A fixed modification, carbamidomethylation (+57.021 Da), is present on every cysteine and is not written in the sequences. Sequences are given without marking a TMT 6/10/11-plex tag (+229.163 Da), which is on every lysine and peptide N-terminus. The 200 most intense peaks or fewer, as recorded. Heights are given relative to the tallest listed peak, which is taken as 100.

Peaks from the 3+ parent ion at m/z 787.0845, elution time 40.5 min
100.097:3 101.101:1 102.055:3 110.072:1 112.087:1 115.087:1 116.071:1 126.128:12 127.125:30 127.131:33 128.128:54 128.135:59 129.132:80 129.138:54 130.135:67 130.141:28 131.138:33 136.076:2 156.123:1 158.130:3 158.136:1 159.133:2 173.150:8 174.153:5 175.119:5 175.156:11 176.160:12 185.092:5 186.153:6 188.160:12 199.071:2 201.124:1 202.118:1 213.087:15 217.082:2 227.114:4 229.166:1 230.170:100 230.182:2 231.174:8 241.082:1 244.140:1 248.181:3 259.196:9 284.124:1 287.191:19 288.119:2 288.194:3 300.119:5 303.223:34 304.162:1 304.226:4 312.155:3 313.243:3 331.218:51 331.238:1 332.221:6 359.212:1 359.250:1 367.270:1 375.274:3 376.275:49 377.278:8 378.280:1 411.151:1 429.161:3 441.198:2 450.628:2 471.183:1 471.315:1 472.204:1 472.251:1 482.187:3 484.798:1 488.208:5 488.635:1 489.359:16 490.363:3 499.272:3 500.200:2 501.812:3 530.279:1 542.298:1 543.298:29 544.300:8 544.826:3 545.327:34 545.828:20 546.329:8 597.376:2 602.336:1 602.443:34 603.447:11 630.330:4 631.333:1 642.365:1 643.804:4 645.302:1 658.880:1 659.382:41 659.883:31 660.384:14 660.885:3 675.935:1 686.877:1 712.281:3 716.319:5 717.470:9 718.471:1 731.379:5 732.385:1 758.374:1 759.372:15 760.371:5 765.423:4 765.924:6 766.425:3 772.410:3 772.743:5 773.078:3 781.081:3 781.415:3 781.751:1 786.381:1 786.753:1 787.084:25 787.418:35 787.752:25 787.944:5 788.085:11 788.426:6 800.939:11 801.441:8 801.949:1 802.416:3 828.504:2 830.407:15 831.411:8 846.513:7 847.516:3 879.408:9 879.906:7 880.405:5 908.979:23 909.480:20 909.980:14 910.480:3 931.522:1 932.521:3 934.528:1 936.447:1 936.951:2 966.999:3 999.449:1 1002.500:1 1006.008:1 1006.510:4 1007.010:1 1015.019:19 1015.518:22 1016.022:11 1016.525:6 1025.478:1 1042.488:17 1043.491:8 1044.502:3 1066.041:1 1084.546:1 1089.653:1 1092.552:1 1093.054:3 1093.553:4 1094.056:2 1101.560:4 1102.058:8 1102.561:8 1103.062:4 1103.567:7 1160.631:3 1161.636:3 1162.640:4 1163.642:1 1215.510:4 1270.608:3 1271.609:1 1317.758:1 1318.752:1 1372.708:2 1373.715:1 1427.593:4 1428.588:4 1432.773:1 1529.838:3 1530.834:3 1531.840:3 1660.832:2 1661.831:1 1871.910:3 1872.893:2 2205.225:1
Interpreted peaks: 376.28 y1 +K, 489.36 y2 +I, 602.44 y3 +L, 717.47 y4 +D, 846.51 y5 +E, 501.81 y6^2+ +R, 1089.65 y7 +S, 545.33 y7^2+, 1317.76 y9 +VE, 659.38 y9^2+, 1432.77 y10 +D, 1529.84 y11 +P, 765.42 y11^2+, 800.94 y12^2+ +A, 908.98 y14^2+ +SE, 1015.02 y16^2+ +PD, 331.22 b1 +T, 543.30 b3 +PD, 630.33 b4 +S, 759.37 b5 +E, 830.41 b6 +A, 1042.49 b8 +PD, 1270.61 b10 +VE, 879.41 b14^2+, 359.25 y1-NH3, 828.50 y5-H2O, 1006.01 y16-H2O^2+, 1006.51 y16-NH3^2+, 303.22 a1, 602.34 a4, 731.38 a5, 802.42 a6, 781.08 parent-H2O^3+, 787.08 parent^3+, 185.09 internal-PD-CO, 199.07 internal-SE-H2O, 213.09 internal-PD, 217.08 internal-SE, 244.14 internal-SR, 284.12 internal-APD, 288.12 internal-SEA, 300.12 internal-PDS, 312.16 internal-PDV, 429.16 internal-PDSE, 441.20 internal-PDVE, 472.25 internal-VESR, 488.21 internal-SRED, 500.20 internal-PDSEA, 102.06 Imm-E, 112.09 Imm-R-NH3, 230.17 tag ion, 126.13 reporter, 127.13 reporter, 127.13 reporter, 128.13 reporter, 128.14 reporter, 129.13 reporter, 129.14 reporter, 130.14 reporter, 130.14 reporter, 131.14 reporter, 231.17 tag ion isotope, 304.23 a1 isotope, 332.22 b1 isotope, 377.28 y1 isotope, 378.28 y1 2nd isotope, 490.36 y2 isotope, 544.30 b3 isotope, 545.83 y7^2+ isotope, 546.33 y7^2+ 2nd isotope, 603.45 y3 isotope, 631.33 b4 isotope, 659.88 y9^2+ isotope, 660.38 y9^2+ 2nd isotope, 660.89 y9^2+ 3rd isotope, 718.47 y4 isotope, 732.39 a5 isotope, 760.37 b5 isotope, 765.92 y11^2+ isotope, 766.43 y11^2+ 2nd isotope, 781.42 parent-H2O^3+ isotope, 781.75 parent-H2O^3+ 2nd isotope, 787.42 parent^3+ isotope, 787.75 parent^3+ 2nd isotope, 788.09 parent^3+ 3rd isotope, 801.44 y12^2+ isotope, 801.95 y12^2+ 2nd isotope, 831.41 b6 isotope, 847.52 y5 isotope, 879.91 b14^2+ isotope, 880.41 b14^2+ 2nd isotope, 909.48 y14^2+ isotope, 909.98 y14^2+ 2nd isotope, 910.48 y14^2+ 3rd isotope, 1007.01 y16-NH3^2+ isotope, 1015.52 y16^2+ isotope, 1016.02 y16^2+ 2nd isotope, 1016.53 y16^2+ 3rd isotope, 1043.49 b8 isotope, 1044.50 b8 2nd isotope, 1271.61 b10 isotope, 1318.75 y9 isotope, 1530.83 y11 isotope, 1531.84 y11 2nd isotope
Sequence: TPDSEAPDVESREDLIK
Estimated confidence: firm, 99%
Close rivals: none found
Mods: only the fixed ones | Calculated monoisotopic mass: 2358.2320 Da | Error: -0.2 ppm | Matched intensity: 83% | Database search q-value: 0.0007 | Taxon: Mus musculus | Neutral mass: 2358.232 Da | Order not shown by the fragments: P2-D3, V9-E10

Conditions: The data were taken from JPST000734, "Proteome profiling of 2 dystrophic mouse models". The biological material was derived from Mus musculus. Recorded for this sample: strain: C57BL/6 background; material: tibialis anterior muscle; health: mixed: healthy and Duchenne muscular dystrophy models; time: 16 weeks of age; multiplexed genotypes: wild type, mdx, mdx52 (3 mice each); fraction: IEF fraction 16. For digestion, trypsin was used. Instrument: Q Exactive, HCD.